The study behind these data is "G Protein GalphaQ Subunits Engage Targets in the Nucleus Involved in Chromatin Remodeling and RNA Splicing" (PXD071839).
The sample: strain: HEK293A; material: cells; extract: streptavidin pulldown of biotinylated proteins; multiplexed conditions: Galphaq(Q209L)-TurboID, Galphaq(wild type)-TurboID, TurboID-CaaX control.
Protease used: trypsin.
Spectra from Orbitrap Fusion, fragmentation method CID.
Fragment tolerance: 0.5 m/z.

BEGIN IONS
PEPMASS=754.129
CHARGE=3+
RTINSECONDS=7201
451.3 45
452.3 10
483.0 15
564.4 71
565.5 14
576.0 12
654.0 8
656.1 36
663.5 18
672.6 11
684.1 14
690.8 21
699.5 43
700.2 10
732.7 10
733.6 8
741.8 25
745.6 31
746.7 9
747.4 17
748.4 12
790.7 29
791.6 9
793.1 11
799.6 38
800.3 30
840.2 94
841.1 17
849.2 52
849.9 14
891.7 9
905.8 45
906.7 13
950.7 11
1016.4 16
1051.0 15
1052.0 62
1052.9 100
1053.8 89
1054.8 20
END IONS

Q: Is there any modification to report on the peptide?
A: The answer is yes: a TMTpro tag on the N-terminus, a TMTpro tag on K1, carbamidomethylation on C5 and a TMTpro tag on K11.

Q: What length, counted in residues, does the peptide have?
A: Its length is 11 residues.

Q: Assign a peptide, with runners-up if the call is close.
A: [TMTpro]-K[TMTpro]VQWC[Carbamidomethyl]SLSVIK[TMTpro] 0.99

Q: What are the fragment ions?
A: 451.3 [y1+], 452.3 [y1+ isotope], 483.0 [b3++], 564.4 [y2+], 565.5 [y2+ isotope], 576.0 [b4++], 656.1 [b5++], 663.5 [y3+], 699.5 [b6++], 790.7 [b8-H2O++], 799.6 [b8++], 840.2 [b9-H2O++], 849.2 [b9++], 905.8 [b10++], 950.7 [y6+]